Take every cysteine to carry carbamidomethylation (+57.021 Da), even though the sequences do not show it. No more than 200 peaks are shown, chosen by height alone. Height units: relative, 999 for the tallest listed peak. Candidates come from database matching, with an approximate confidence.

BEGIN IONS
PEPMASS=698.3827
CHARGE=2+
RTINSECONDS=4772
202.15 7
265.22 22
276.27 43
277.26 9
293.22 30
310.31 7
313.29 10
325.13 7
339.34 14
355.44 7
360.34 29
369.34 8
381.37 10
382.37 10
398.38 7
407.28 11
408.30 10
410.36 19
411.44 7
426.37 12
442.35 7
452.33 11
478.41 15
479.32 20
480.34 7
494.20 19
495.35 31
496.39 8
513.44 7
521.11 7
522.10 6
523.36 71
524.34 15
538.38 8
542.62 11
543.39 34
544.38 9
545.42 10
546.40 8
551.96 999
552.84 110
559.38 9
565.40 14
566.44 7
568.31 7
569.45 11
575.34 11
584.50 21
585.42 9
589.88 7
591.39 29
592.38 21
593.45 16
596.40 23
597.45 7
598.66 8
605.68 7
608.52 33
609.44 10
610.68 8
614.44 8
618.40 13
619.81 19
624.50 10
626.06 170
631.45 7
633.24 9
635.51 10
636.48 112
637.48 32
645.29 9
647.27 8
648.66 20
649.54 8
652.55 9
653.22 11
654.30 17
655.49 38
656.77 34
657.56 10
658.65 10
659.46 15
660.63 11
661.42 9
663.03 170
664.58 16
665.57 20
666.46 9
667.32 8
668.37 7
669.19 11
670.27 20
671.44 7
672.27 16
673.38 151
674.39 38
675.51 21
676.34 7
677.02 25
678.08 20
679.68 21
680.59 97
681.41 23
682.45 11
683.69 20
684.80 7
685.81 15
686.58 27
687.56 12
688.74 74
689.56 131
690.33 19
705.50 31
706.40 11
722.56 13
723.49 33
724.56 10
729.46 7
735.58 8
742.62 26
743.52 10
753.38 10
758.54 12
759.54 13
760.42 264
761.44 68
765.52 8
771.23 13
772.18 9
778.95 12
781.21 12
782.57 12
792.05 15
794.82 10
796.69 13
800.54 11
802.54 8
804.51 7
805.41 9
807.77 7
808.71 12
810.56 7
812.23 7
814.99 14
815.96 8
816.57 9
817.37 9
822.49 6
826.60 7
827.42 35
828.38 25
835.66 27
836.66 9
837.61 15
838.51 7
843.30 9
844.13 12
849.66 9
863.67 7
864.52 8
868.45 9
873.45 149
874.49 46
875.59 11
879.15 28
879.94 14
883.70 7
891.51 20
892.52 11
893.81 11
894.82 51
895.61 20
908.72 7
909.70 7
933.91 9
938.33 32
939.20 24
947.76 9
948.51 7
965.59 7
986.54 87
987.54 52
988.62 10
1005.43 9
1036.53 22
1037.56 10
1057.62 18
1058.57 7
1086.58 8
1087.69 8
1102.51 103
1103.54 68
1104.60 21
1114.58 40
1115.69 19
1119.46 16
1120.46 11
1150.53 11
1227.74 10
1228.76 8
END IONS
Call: APIGALLSPTDGQR
Confidence in the match: 0.99
PTMs: none
Calculated mass: 1394.7518 Da
Mass error: -0.7 ppm
Intensity explained: 30%
Backbone bonds with an ion: 7 of 13
Precursor neutral mass: 1394.751 Da
Stretches of unproven order: P2-I3, G4-A5, P9-D11, G12-R14
Peak identities: 360.34 -> y3, 673.38 -> y6, 760.42 -> y7, 873.45 -> y8, 986.54 -> y9, 1114.58 -> y11, 663.03 -> y13++, 523.36 -> b6, 636.48 -> b7, 723.49 -> b8, 1036.53 -> b11, 265.22 -> b3-NH3, 705.50 -> b8-H2O, 495.35 -> a6, 689.56 -> parent-H2O++, 524.34 -> b6 13C, 637.48 -> b7 13C, 674.39 -> y6 13C, 706.40 -> b8-H2O 13C, 724.56 -> b8 13C, 761.44 -> y7 13C, 874.49 -> y8 13C, 987.54 -> y9 13C, 1037.56 -> b11 13C, 1115.69 -> y11 13C

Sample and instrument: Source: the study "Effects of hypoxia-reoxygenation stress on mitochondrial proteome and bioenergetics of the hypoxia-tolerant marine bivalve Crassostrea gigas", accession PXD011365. The sample comes from Magallana gigas. Cleaved with trypsin. The experiment used CID for fragmentation. Expect fragment mass errors of up to 0.5 m/z.